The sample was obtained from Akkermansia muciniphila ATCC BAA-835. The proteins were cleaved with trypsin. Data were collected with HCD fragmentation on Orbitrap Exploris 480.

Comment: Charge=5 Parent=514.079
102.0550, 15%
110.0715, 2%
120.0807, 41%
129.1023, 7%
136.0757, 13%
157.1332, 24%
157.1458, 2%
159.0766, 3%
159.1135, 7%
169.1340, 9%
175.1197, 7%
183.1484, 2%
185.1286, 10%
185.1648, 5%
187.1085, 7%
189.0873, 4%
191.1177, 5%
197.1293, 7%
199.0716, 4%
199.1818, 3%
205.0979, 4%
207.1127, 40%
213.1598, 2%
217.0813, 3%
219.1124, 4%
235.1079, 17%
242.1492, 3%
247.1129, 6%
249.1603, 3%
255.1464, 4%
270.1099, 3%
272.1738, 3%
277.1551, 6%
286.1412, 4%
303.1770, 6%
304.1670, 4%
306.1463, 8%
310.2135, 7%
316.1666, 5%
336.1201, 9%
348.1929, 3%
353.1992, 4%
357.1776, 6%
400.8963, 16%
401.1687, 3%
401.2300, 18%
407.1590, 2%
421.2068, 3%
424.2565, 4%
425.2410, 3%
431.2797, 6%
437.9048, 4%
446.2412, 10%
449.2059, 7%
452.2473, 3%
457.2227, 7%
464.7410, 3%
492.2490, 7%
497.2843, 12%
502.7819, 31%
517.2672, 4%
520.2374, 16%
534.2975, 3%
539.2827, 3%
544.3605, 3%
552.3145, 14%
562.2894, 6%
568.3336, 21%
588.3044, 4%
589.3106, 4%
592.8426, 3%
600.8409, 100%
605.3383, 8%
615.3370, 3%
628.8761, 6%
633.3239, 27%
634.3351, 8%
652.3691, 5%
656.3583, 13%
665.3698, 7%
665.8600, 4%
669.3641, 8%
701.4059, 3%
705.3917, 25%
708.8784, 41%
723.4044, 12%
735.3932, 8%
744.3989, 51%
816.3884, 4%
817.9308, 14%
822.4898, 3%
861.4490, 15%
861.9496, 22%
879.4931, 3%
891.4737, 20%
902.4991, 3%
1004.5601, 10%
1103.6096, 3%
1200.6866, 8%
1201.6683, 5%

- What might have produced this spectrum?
  1. ALGDYLIVSFASEPVLWHHKQR, confident, 99%

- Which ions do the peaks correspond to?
  102.0550 imm. E, 110.0715 imm. H, 120.0807 imm. F, 136.0757 imm. Y, 157.1332 a2+, 159.0766 internal-AS, 159.1135 internal-VS-CO, 169.1340 internal-PV-CO, 175.1197 y1+, 185.1286 b2+, 185.1648 internal-IV-CO, 187.1085 internal-VS, 189.0873 internal-SE-CO, 191.1177 internal-FA-CO, 197.1293 internal-PV, 199.0716 internal-SE-H2O, 207.1127 internal-SF-CO, 213.1598 internal-IV, 217.0813 internal-SE, 219.1124 internal-FA, 235.1079 internal-SF, 242.1492 b3+, 249.1603 internal-YL-CO, 277.1551 internal-YL, 286.1412 internal-LGD, 303.1770 y2+, 306.1463 internal-SFA, 310.2135 internal-PVL, 336.1201 internal-GDY, 353.1992 y5++, 357.1776 b4+, 400.8963 y9+++, 401.2300 y9+++ isotope, 431.2797 y3+, 446.2412 y6++, 449.2059 internal-LGDY, 492.2490 a5+, 502.7819 y7++, 520.2374 b5+, 552.3145 y8++, 568.3336 y4+, 600.8409 y9++, 633.3239 b6+, 656.3583 y10-H2O++, 665.3698 y10++, 705.3917 y5+, 708.8784 y11++, 735.3932 y12-H2O++, 744.3989 y12++, 817.9308 y13++, 861.4490 y14++, 861.9496 y14++ isotope, 891.4737 y6+, 1004.5601 y7+, 1103.6096 y8+, 1200.6866 y9+

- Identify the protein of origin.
  Cytidyltransferase-related domain protein (Amuc_1591, B2ULM4), residues 26 to 47.